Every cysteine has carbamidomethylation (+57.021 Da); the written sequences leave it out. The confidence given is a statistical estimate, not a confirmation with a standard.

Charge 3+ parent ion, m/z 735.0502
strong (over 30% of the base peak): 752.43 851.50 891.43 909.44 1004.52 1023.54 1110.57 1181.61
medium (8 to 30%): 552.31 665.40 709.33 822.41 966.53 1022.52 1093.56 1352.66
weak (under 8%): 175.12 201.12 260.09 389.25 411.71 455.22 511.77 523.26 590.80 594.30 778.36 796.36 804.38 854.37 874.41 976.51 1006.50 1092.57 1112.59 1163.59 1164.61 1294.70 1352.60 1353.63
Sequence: ANHSLADLSLASGDVSLYTIR, 0.99
Modifications: none
Mass error: +0.3 ppm
Bonds covered: 15 of 20
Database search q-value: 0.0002
Neutral mass: 2202.129 Da
Order taken from the database: A1-L5, T19-I20
Fragment annotation:
y1: 175.12
int SGD: 260.09
y3: 389.25
b8++: 411.71
b9++: 455.22
b10++: 511.77
b5: 523.26
y4: 552.31
b12++: 590.80
b6: 594.30
y5: 665.40
b7: 709.33
y6: 752.43
b8: 822.41
y7: 851.50
b9-H2O: 891.43
b9: 909.44
y8: 966.53
b10-H2O: 1004.52
b10: 1022.52
y9: 1023.54
y10-H2O: 1092.57
b11: 1093.56
y10: 1110.57
y11: 1181.61
y12: 1294.70
b14: 1352.66

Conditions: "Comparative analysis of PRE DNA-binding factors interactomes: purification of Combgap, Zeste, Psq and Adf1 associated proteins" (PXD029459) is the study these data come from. Source species: Drosophila melanogaster. Sample details: strain: S2 cells; material: nuclear extract; extract: immunoprecipitation eluate. Digested with trypsin. The instrument was Orbitrap Fusion Lumos.